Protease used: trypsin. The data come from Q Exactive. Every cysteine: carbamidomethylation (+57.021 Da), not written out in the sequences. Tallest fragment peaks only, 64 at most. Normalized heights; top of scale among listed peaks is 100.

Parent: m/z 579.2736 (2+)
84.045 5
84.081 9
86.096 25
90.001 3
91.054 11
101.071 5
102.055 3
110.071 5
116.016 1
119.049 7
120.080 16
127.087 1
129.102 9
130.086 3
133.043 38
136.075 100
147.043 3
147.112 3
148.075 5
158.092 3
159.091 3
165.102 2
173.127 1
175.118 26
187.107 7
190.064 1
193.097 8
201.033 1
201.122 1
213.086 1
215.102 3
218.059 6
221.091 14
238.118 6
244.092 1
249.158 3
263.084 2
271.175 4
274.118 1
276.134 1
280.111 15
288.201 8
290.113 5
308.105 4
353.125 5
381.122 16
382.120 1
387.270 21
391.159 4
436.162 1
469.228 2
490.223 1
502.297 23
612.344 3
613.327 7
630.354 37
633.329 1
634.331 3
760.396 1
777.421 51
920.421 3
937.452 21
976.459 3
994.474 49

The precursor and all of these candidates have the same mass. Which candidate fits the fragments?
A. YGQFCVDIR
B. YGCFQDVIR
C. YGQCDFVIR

Answer: B
Match counts for b and y ions: 7 for A, 11 for B and 7 for C.

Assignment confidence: 0.99
Interpreted peaks:
| m/z | ion |
|---|---|
| 84.045 | Q-NH3 immonium |
| 86.096 | L/I immonium |
| 101.071 | Q immonium |
| 120.080 | F immonium |
| 133.043 | C(cam) immonium |
| 136.075 | Y immonium |
| 158.092 | y1-NH3 |
| 175.118 | y1 |
| 187.107 | int DV-CO |
| 190.064 | int GC-CO |
| 193.097 | a2 |
| 215.102 | int DV |
| 218.059 | int GC |
| 221.091 | b2 |
| 244.092 | int QD |
| 271.175 | y2-NH3 |
| 276.134 | int FQ |
| 280.111 | int CF-CO |
| 288.201 | y2 |
| 308.105 | int CF |
| 353.125 | a3 |
| 381.122 | b3 |
| 387.270 | y3 |
| 391.159 | int FQD |
| 436.162 | int CFQ |
| 469.228 | y7++ |
| 502.297 | y4 |
| 612.344 | y5-H2O |
| 613.327 | y5-NH3 |
| 630.354 | y5 |
| 760.396 | y6-NH3 |
| 777.421 | y6 |
| 920.421 | y7-NH3 |
| 937.452 | y7 |
| 976.459 | y8-H2O |
| 994.474 | y8 |